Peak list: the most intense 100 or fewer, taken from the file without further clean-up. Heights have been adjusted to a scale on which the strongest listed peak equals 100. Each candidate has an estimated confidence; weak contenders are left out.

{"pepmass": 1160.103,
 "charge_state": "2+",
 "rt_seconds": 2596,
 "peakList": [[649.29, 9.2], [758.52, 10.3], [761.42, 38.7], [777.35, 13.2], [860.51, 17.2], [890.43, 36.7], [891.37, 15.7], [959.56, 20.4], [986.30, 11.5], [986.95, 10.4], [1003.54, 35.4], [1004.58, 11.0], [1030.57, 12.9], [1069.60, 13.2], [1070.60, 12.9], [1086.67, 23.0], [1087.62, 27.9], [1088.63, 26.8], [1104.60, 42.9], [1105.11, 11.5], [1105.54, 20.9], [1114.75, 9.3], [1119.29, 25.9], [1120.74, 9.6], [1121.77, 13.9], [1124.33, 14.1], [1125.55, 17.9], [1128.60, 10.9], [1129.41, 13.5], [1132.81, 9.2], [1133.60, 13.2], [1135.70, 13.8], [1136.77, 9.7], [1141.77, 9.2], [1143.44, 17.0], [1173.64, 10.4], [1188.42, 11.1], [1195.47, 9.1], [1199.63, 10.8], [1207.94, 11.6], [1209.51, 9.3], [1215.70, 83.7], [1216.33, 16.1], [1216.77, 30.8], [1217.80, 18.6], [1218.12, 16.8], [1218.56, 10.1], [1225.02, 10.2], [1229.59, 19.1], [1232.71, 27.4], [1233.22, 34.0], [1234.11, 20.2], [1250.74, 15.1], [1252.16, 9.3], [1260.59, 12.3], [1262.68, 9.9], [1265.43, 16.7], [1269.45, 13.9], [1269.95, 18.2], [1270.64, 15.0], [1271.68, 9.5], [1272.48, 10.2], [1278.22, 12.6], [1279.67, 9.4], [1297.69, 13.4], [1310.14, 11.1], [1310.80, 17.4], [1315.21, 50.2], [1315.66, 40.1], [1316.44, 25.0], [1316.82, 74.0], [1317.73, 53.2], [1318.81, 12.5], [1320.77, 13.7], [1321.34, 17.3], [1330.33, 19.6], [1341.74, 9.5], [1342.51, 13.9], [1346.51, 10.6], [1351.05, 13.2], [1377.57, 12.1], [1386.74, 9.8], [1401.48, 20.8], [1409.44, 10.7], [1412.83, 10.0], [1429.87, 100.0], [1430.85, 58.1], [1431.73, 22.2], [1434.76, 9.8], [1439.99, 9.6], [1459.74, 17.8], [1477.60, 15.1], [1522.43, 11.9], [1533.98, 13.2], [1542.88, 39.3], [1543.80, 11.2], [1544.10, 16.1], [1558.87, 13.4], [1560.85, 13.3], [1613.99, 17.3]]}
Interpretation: AM[Oxidation]LQDMAILTGAQVVSDELGLK (confidence 0.45) or AMLQDM[Oxidation]AILTGAQVVSDELGLK (confidence 0.45)
The fragments leave the site open.
From protein: Chaperonin GroEL (groEL, B7GPR8)
Peak labels for the leading candidate: 761.42 [y7] | 860.51 [y8] | 959.56 [y9] | 1087.62 [y10] | 1215.70 [y12] | 1316.82 [y13] | 1429.87 [y14] | 1542.88 [y15] | 1613.99 [y16] | 777.35 [b7] | 890.43 [b8] | 1003.54 [b9] | 1104.60 [b10] | 1232.71 [b12] | 1459.74 [b14] | 1558.87 [b15] | 1069.60 [y10-H2O] | 1412.83 [y14-NH3] | 891.37 [b8+i] | 1004.58 [b9+i] | 1317.73 [y13+i] | 1430.85 [y14+i] | 1543.80 [y15+i]

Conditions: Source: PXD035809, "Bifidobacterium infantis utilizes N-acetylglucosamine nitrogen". Species in the dataset: Bifidobacterium longum subsp. infantis and Bifidobacterium longum subsp. infantis ATCC 15697 = JCM 1222 = DSM 20088. Recorded for this sample: strain: ATCC 15697 (UMA 272); material: cells; medium: modified MRS with L-cysteine 0.03% only; time: mid-exponential phase. The peptides come from proteins digested with trypsin. Source instrument: Orbitrap Fusion. Fragment tolerance: 0.5 m/z.